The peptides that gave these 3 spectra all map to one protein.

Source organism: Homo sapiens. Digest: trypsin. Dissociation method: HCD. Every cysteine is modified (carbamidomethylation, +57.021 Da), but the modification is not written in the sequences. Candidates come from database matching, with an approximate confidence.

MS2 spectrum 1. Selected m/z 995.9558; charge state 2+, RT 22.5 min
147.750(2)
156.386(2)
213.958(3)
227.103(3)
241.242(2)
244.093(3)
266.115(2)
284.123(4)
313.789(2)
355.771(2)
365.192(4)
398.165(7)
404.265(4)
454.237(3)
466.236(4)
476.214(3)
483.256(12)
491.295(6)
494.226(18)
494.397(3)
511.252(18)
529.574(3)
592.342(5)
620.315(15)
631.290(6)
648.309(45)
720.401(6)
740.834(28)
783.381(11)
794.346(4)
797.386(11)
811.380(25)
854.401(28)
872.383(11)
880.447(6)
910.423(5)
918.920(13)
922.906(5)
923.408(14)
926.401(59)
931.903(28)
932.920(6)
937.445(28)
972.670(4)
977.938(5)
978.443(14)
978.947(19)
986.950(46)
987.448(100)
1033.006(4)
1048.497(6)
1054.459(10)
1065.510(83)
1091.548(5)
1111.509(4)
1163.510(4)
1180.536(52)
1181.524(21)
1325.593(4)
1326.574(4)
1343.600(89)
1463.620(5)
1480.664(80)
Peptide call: GPENLHYDQGCQTSRTK (firm)
Peak identities:
404.265,y3+
491.295,y4+
592.342,y5+
720.401,y6+
880.447,y7+
937.445,y8+
1065.510,y9+
1180.536,y10+
1343.600,y11+
1480.664,y12+
740.834,y12++
797.386,y13++
854.401,y14++
918.920,y15++
284.123,b3+
398.165,b4+
511.252,b5+
648.309,b6+
811.380,b7+
926.401,b8+
1054.459,b9+
872.383,b15++
922.906,b16++
1048.497,y9-NH3+
1163.510,y10-NH3+
1325.593,y11-H2O+
1326.574,y11-NH3+
1463.620,y12-NH3+
266.115,b3-H2O+
494.226,b5-NH3+
631.290,b6-NH3+
794.346,b7-NH3+
483.256,a5+
620.315,a6+
783.381,a7+
986.950,parent-H2O++
987.448,parent-NH3++
227.103,int PE
244.093,int EN
365.192,int NLH

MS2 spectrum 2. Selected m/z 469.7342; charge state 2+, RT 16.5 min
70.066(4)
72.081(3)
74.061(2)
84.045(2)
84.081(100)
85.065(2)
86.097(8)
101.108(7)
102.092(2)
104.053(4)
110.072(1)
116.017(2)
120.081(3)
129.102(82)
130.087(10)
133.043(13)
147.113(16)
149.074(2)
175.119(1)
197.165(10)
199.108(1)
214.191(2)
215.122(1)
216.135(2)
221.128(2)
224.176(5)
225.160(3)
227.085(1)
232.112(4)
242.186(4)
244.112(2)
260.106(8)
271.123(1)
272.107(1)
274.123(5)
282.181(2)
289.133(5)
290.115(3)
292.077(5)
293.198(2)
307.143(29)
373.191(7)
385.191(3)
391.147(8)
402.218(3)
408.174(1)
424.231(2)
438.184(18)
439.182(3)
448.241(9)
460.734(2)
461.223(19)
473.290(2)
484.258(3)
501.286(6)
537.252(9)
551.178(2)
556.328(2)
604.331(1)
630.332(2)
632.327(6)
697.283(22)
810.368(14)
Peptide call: KLCVMCK (firm)
Peak identities:
147.113,y1+
307.143,y2+
438.184,y3+
537.252,y4+
697.283,y5+
810.368,y6+
242.186,b2+
402.218,b3+
501.286,b4+
632.327,b5+
129.102,y1-H2O+
130.087,y1-NH3+
289.133,y2-H2O+
290.115,y2-NH3+
224.176,b2-H2O+
225.160,b2-NH3+
385.191,b3-NH3+
484.258,b4-NH3+
101.108,a1+
214.191,a2+
473.290,a4+
604.331,a5+
460.734,parent-H2O++
461.223,parent-NH3++
373.191,int LCV
391.147,int CVM
551.178,int CVMC
72.081,V immonium
84.081,K-NH3 immonium
86.097,L/I immonium
104.053,M immonium
133.043,C(cam) immonium

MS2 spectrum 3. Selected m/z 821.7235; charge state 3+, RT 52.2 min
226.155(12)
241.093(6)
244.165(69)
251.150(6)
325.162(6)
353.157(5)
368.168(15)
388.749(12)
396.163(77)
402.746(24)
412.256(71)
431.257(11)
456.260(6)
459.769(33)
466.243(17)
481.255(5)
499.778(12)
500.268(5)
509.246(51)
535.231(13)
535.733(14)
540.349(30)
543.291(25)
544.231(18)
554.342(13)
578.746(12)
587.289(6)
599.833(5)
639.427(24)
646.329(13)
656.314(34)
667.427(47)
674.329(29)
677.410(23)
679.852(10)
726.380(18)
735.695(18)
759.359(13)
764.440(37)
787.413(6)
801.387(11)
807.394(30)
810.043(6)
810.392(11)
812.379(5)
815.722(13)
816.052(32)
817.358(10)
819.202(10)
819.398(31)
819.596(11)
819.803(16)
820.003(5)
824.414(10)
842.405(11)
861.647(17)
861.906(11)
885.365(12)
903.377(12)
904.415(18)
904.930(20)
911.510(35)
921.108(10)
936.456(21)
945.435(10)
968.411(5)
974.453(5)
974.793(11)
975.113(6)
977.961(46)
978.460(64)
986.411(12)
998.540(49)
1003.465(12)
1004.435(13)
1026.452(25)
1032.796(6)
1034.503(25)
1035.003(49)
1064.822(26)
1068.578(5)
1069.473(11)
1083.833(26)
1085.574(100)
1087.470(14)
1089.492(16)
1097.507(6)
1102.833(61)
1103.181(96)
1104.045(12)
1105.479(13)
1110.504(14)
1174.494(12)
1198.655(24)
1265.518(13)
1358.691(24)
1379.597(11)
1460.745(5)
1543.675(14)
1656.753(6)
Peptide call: [Carbamyl]-GSAHLFCSTTCLSSFSHKPAPK (firm)
Peak identities:
244.165,y2+
412.256,y4+
540.349,y5+
677.410,y6+
764.440,y7+
911.510,y8+
456.260,y8++
998.540,y9+
499.778,y9++
1085.574,y10+
543.291,y10++
1198.655,y11+
599.833,y11++
1358.691,y12+
679.852,y12++
824.414,y15++
977.961,y17++
1034.503,y18++
735.695,y19+++
396.163,b4+
509.246,b5+
656.314,b6+
903.377,b8+
1004.435,b9+
1105.479,b10+
1265.518,b11+
1026.452,b18++
1110.504,b20++
226.155,y2-H2O+
241.093,b3-H2O+
885.365,b8-H2O+
986.411,b9-H2O+
1087.470,b10-H2O+
544.231,b10-H2O++
368.168,a4+
481.255,a5+
815.722,parent-H2O+++
816.052,parent-NH3+++
251.150,int HL
978.460,y17++ isotope
1035.003,y18++ isotope

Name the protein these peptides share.
Zinc finger MYM-type protein 2 (ZMYM2, Q9UBW7).

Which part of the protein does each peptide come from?
GSAHLFCSTTCLSSFSHKPAPK (349-370), KLCVMCK (371-377), GPENLHYDQGCQTSRTK (813-829).

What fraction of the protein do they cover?
The peptides include 46 of the 1377 residues of the protein (3%).